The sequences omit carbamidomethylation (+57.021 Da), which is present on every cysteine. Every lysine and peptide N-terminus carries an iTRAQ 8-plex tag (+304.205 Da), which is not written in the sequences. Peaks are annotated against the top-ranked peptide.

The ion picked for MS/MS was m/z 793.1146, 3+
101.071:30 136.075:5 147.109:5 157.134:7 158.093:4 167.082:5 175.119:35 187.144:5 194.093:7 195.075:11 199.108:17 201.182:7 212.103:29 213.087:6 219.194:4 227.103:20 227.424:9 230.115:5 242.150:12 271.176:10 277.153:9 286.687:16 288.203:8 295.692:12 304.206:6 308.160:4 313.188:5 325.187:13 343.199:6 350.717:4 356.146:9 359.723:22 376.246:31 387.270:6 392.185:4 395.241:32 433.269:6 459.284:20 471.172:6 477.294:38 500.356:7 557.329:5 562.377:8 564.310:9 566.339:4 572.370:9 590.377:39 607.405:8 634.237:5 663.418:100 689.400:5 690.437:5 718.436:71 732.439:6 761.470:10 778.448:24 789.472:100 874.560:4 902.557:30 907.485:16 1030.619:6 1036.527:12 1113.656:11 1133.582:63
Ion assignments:
y1 175.12
y2 288.20
y3 387.27
y4 500.36
y5 663.42
y6 778.45
y7 907.49
y8 1036.53
y9 1133.58
b1 376.25
b2 477.29
b3 590.38
b4 718.44
b5 789.47
b6 902.56
b7 1030.62
y1-NH3 158.09
y2-NH3 271.18
b2-H2O 459.28
b3-H2O 572.37
b8-H2O 1113.66
a3 562.38
a6 874.56
int(PE-CO) 199.11
int(QT-H2O) 212.10
int(PE) 227.10
int(QT) 230.12
int(LQ) 242.15
int(YL) 277.15
int(LQA) 313.19
int(TLQ-H2O) 325.19
int(TLQ) 343.20
int(PEE) 356.15
int(PEEN(deam)) 471.17
int(PEEN(deam)Y) 634.24
imm(Q) 101.07
imm(Y) 136.08
Proposed peptides:
1. ATLQALQTLPEEN(deam)YLVLR [99%]
Molecular formula: C100[13C]7H177N26[15N]O33; Matched intensity: 79%; Bonds covered: 16 of 17; Neutral mass: 2376.322 Da; Residues the ladder does not order: T8-L9

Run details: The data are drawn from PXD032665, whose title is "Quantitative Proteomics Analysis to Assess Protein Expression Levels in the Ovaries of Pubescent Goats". The sample analysed here came from Capra hircus. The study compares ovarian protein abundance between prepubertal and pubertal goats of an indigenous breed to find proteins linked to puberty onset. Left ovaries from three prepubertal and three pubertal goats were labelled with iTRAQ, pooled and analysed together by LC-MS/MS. The sample: strain: Anhui white goat; material: ovary; itraq mix: prepubertal and pubertal ovaries. The peptides come from proteins digested with trypsin. The data come from Q Exactive HF.